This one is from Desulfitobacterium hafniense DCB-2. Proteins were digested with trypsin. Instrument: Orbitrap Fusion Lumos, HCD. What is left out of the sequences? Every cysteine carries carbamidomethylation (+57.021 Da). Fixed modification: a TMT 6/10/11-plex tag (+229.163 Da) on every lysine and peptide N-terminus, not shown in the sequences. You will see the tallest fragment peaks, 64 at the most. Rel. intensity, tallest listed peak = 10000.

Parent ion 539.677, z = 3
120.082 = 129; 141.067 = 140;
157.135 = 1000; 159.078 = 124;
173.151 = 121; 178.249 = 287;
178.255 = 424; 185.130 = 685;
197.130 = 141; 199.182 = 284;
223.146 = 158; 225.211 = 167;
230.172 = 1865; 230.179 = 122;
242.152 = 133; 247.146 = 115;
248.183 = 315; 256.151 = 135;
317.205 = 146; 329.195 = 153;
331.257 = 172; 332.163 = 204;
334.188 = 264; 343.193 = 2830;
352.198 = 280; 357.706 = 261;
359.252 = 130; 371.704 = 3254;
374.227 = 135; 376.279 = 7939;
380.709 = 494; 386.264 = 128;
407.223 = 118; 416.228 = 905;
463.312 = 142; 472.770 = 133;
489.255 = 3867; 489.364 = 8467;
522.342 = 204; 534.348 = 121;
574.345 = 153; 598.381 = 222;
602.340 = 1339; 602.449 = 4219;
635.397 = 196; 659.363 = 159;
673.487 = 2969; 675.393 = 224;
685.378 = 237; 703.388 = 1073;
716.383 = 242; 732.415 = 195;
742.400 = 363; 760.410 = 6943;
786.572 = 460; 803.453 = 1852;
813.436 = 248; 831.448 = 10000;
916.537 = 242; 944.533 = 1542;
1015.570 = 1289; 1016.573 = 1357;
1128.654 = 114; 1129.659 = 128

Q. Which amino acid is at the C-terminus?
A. Lysine, symbol K.

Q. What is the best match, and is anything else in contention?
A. SGDLTGALALLK
Probability correct: 0.99
Close rivals: nothing close

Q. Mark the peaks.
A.
int TG-H2O	141.067
int AL-CO	157.135
int TG	159.078
int AL	185.130
whole tag	230.172
int GAL	242.152
b1	317.205
y1-NH3	359.252
b2	374.227
y1	376.279
b3	489.255
y2	489.364
a4	574.345
b4	602.340
y3	602.449
y4	673.487
a5	675.393
b5-H2O	685.378
b5	703.388
a6	732.415
b6-H2O	742.400
b6	760.410
y5	786.572
a7	803.453
b7-H2O	813.436
b7	831.448
a8	916.537
b8	944.533
b9	1015.570
b9 iso1	1016.573
b10	1128.654
b10 iso1	1129.659

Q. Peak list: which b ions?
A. b1, b2, b3, b4, b5, b6, b7, b8, b9 and b10.

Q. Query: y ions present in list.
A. y1, y2, y3, y4 and y5.

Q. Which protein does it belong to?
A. DNA primase (dnaG, B8FTY2), residues 592 to 603.

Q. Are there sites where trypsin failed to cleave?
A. No missed sites.